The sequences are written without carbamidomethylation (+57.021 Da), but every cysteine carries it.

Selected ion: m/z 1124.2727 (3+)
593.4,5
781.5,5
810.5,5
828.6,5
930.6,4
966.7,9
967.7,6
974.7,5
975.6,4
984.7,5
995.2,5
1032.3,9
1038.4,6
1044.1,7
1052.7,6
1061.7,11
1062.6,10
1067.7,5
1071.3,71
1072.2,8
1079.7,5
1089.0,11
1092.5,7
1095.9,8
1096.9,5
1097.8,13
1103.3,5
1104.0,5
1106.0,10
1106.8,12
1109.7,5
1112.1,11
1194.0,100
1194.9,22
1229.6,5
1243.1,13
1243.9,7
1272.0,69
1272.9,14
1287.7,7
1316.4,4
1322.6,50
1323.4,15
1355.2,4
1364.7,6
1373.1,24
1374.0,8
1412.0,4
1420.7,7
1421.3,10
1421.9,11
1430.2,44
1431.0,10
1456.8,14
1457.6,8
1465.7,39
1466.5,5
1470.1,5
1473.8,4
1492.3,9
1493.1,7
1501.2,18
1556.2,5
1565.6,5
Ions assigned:
* 974.7 = y9+
* 1194.0 = y22++
* 1243.9 = y23++ +V
* 1272.0 = y24++ +G
* 1322.6 = y25++ +T
* 1373.1 = y26++ +T
* 1430.2 = y27++ +N
* 1465.7 = y28++ +A
* 1501.2 = y29++ +A
* 1565.6 = y30++ +Q
* 984.7 = b11+
* 1421.3 = y27-H2O++
* 1456.8 = y28-H2O++
* 1492.3 = y29-H2O++
Possible peptides: {"GIAQAANTTGVPVIFGIVTTENIEQ(+0.98)AIERAGTK": "50%", "GIAQAANTTGVPVIFGIVTTEN(+0.98)IEQAIERAGTK": "15%", "GIAQAANTTGVPVIFGIVTTENIEQAIERAGTK via the M+1 peak": "15%", "another sequence or form": "20%"}
Precursor neutral mass: 3369.796 Da

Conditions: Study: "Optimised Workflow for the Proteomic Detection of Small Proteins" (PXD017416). Sample source (organism): Bacillus subtilis subsp. subtilis str. 168. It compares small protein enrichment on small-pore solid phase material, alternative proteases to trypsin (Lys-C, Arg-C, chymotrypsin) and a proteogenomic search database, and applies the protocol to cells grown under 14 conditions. Cells sonicated; optional small-protein enrichment on 8.5 nm pore styrene-divinylbenzene resin; TCEP/iodoacetamide; digestion with trypsin, Lys-C or Arg-C (RapiGest in main experiment); C18 tips; nanoLC C18 20 cm; top20 CID on Orbitrap Elite or top10 HCD on Q Exactive. Experimental condition: strain: 168 trp+; material: cells (intracellular proteins); extract: Lys-C digest; method: LTQ Orbitrap Elite, CID. The proteins underwent trypsin digestion. Spectra were acquired by CID fragmentation. Fragment m/z values are accurate only to about 0.5.